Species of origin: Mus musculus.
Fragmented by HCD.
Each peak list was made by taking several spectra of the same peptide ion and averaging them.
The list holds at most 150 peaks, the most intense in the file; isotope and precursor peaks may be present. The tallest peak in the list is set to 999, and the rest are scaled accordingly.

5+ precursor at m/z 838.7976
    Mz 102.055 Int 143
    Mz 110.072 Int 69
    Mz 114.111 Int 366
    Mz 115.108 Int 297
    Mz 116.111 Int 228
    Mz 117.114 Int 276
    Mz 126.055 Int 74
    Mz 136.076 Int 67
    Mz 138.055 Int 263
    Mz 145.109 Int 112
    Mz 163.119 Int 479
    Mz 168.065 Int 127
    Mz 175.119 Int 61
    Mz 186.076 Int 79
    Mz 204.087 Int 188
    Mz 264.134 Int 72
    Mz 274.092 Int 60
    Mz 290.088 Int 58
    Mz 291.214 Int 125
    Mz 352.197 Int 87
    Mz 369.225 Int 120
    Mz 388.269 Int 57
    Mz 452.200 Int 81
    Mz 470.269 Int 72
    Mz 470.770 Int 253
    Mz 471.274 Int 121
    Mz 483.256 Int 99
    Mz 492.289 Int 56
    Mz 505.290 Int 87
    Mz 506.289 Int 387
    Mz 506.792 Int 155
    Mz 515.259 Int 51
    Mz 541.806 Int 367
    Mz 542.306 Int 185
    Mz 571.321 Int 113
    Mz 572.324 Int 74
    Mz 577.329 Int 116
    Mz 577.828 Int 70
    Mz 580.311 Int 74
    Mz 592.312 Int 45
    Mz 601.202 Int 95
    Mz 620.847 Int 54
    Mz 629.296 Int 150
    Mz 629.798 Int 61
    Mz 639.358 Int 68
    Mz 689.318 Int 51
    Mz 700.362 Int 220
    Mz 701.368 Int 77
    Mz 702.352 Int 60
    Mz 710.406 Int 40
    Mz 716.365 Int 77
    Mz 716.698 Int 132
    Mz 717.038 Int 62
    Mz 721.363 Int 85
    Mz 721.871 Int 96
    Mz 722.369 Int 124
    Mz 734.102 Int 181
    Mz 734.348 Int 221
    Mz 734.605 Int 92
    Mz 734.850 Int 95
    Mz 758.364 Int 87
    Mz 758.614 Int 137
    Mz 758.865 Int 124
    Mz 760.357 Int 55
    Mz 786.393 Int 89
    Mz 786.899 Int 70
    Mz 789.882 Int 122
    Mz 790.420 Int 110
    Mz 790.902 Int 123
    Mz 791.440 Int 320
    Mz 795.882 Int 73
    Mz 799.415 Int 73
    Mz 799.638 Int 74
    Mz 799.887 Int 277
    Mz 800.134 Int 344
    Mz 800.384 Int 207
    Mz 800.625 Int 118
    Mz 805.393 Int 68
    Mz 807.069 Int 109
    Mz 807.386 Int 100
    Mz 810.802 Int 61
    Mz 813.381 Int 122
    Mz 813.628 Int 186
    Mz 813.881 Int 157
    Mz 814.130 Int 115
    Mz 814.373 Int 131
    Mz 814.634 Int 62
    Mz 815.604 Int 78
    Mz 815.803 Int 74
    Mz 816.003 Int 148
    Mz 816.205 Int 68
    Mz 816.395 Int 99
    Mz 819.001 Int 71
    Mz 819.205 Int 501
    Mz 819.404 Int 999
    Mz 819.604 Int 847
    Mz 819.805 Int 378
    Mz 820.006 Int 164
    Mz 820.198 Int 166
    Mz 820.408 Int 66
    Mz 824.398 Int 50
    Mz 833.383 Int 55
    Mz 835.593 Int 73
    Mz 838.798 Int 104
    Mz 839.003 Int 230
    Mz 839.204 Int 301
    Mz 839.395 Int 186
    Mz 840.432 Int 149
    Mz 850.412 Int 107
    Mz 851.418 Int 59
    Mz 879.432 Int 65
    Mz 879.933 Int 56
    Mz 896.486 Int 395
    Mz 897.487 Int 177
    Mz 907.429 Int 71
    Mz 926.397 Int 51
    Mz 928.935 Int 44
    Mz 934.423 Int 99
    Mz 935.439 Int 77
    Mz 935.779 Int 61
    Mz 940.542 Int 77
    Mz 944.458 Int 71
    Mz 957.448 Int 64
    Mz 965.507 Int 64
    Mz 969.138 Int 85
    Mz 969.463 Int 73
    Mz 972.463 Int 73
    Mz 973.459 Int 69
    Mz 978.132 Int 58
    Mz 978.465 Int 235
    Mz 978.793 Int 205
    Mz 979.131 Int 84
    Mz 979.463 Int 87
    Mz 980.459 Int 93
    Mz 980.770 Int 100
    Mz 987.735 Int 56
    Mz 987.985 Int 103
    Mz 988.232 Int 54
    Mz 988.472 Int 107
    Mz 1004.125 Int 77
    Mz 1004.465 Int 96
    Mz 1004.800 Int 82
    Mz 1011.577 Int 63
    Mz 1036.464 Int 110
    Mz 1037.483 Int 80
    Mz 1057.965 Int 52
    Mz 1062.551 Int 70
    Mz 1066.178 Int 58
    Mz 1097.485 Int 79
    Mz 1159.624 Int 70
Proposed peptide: [+144.1021]-TVRPEVNAAASSDEVC[+57.0215]DGDREK[+144.1021]EEPPS[+79.9663]PVETTPPR
Est. probability: 0.99
Not ruled out: none close
Mods: an iTRAQ 4-plex tag on the N-terminus, carbamidomethylation on C16, an iTRAQ 4-plex tag on K22 and phosphorylation on S27 | Theoretical neutral mass: 4188.9514 Da | Intensity explained: 50% | Bond coverage: 15 of 34 | Protein's organism: Mus musculus | Stretches of unproven order: T1-N7, S12-D13, V15-E23, P25-S27, P28-V29
Ion assignments:
102.055 → immonium E
114.111 → tag reporter
115.108 → tag reporter
116.111 → tag reporter
117.114 → tag reporter
145.109 → intact tag
175.119 → y1
352.197 → y3-NH3
369.225 → y3
470.269 → y4
470.770 → b7^2+
471.274 → b7^2+ 13C
483.256 → y9-H3PO4^2+
506.289 → b8^2+
506.792 → b8^2+ 13C
541.806 → b9^2+
542.306 → b9^2+ 13C
571.321 → y5
572.324 → y5 13C
577.329 → b10^2+
577.828 → b10^2+ 13C
580.311 → y11-H3PO4^2+
620.847 → b11^2+
629.296 → y11^2+
629.798 → y11^2+ 13C
700.362 → y6
701.368 → y6 13C
710.406 → b5-NH3
721.871 → b13^2+
722.369 → b13^2+ 13C
786.393 → b14^2+
786.899 → b14^2+ 13C
819.205 → precursor-H3PO4^5+
819.404 → precursor-H3PO4^5+ 13C
819.604 → precursor-H3PO4^5+ 13C2
819.805 → precursor-H3PO4^5+ 13C3
838.798 → precursor^5+
839.003 → precursor^5+ 13C
839.204 → precursor^5+ 13C2
839.395 → precursor^5+ 13C3
896.486 → y8
897.487 → y8 13C
907.429 → b16-NH3^2+
935.439 → b23^3+
935.779 → b23^3+ 13C
940.542 → b7
965.507 → y9-H3PO4
978.465 → b24^3+
978.793 → b24^3+ 13C
979.131 → b24^3+ 13C2
979.463 → b24^3+ 13C3
1011.577 → b8
1062.551 → y10-H3PO4
1159.624 → y11-H3PO4